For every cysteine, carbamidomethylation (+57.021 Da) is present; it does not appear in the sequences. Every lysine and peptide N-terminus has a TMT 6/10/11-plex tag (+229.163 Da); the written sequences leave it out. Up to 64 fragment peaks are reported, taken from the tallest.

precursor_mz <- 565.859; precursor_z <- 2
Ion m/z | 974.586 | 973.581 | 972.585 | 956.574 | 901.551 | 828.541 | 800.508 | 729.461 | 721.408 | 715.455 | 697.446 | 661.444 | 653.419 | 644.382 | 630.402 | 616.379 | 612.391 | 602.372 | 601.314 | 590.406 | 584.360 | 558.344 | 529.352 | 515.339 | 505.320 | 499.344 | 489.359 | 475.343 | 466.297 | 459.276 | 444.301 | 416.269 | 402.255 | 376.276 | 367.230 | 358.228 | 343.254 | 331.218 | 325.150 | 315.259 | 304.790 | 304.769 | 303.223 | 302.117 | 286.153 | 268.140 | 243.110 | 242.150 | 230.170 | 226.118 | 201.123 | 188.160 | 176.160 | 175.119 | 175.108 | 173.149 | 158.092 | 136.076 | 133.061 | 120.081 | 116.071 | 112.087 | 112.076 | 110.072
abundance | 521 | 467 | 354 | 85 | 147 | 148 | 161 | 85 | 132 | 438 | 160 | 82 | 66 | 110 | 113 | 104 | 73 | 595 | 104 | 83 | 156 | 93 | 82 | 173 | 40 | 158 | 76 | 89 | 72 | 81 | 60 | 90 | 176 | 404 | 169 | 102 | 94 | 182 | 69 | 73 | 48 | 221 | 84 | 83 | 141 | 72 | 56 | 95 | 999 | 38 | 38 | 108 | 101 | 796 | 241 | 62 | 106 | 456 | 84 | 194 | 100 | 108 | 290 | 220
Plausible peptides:
#1 TALSIIQR (confidence 0.99)
Molecular formula: C47[13C]4H92N13[15N]O14; Cleavages seen: 7 of 7; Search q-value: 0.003; Protein match: Myosin (A0A023PPQ5); Precursor neutral mass: 1129.703 Da; Order not shown by the fragments: none
Interpreted peaks:
- y1 +R, 175.119
- y4 +IIQ, 529.352
- y5 +S, 616.379
- y6 +L, 729.461
- y7 +A, 800.508
- b1 +T, 331.218
- b2 +A, 402.255
- b3 +L, 515.339
- b4 +S, 602.372
- b5 +I, 715.455
- b6 +I, 828.541
- y1-NH3, 158.092
- y2-NH3, 286.153
- b4-H2O, 584.360
- b5-H2O, 697.446
- a1, 303.223
- imm R-NH3, 112.087
- cleaved tag, 230.170

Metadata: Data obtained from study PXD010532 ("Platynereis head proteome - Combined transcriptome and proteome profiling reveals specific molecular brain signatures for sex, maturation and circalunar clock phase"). Derived from Platynereis dumerilii. The study profiles head proteomes of the marine annelid Platynereis dumerilii across sex, sexual maturation stage (immature, premature, mature) and circalunar phase (new moon versus free-running full moon), alongside transcriptomes from the same samples. A second TMT set compared immature animals at new moon and free-running full moon to confirm the strong lunar regulation of proteins. Sample conditions: material: head; time: immature; mixed in run: new moon and free-running full moon, immature heads. The digest was prepared with trypsin. Data were collected with HCD fragmentation on Q Exactive.